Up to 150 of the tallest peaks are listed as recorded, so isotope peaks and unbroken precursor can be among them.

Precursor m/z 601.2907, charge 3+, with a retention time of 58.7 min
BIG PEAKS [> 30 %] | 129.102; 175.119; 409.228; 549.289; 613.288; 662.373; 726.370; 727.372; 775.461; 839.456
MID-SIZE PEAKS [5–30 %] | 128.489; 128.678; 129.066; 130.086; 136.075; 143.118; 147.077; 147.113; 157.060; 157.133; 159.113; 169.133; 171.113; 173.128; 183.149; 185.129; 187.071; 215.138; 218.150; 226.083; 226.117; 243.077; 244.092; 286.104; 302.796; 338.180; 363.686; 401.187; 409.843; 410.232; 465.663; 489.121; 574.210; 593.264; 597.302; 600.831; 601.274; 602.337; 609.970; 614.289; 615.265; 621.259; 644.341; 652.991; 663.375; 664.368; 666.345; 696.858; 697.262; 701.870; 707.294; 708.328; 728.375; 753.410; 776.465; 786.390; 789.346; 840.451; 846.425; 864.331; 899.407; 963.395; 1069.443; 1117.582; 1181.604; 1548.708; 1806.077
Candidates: {"SSEM[+15.9949]GIENVILGM[+15.9949]PHR": "90%"}
Modified residues: oxidation on M4 and oxidation on M13
Elemental formula: C74H124N22O26S2
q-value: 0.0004
Protein's organism: Mus musculus
Observed mass: 1800.850 Da
Order not shown by the fragments: S1-I6, E7-N8, G12-M13, P14-H15
Annotation: 147.077 a2+; 157.060 b2-H2O+; 175.119 y1+; 286.104 b3-H2O+; 363.686 y6++; 409.228 y3+; 410.232 y3+ M+1; 549.289 y5-CH4SO+; 613.288 y5+; 614.289 y5+ M+1; 621.259 b6+; 662.373 y6-CH4SO+; 663.375 y6-CH4SO+ M+1; 726.370 y6+; 727.372 y6+ M+1; 728.375 y6+ M+2; 839.456 y7+; 864.331 b8+; 899.407 b9-CH4SO+; 963.395 b9+; 1181.604 y10+

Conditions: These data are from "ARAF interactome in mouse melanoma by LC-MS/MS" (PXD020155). The sample was taken from Mus musculus. Sample details: strain: NRAS-mutated mouse melanoma cells; material: cultured melanoma cells; medium: HAM F-12 with 10% fetal bovine serum; extract: anti-ARAF immunoprecipitation, on-bead tryptic digest. The peptides result from digestion with trypsin. These are HCD spectra acquired on Q Exactive HF-X.